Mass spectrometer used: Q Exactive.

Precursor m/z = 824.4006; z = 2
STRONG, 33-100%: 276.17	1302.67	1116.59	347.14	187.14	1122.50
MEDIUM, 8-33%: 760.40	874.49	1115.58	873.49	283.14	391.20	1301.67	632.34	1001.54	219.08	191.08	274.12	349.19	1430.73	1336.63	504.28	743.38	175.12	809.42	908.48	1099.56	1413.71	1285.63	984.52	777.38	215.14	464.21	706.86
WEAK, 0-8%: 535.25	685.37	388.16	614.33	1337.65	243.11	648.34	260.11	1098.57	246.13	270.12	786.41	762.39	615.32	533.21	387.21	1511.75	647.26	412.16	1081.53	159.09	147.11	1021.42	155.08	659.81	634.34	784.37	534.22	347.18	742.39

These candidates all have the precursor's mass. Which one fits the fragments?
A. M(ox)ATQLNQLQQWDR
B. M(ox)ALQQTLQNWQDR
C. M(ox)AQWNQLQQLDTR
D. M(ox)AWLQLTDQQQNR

Chosen: C (M(ox)AQWNQLQQLDTR). Compare the matched b and y ions: 2 for A, 2 for B, 14 for C and 2 for D.

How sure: 0.99
Ion assignments: 175.12 [y1]; 276.17 [y2]; 391.20 [y3]; 504.28 [y4]; 632.34 [y5]; 760.40 [y6]; 873.49 [y7]; 1001.54 [y8]; 1115.58 [y9]; 1301.67 [y10]; 219.08 [b2]; 347.14 [b3]; 533.21 [b4]; 647.26 [b5]; 614.33 [y5-H2O]; 615.32 [y5-NH3]; 742.39 [y6-H2O]; 743.38 [y6-NH3]; 984.52 [y8-NH3]; 1098.57 [y9-NH3]; 155.08 [b2-CH4SO]; 283.14 [b3-CH4SO]; 191.08 [a2]; 243.11 [int(NQ)]; 159.09 [Imm-W]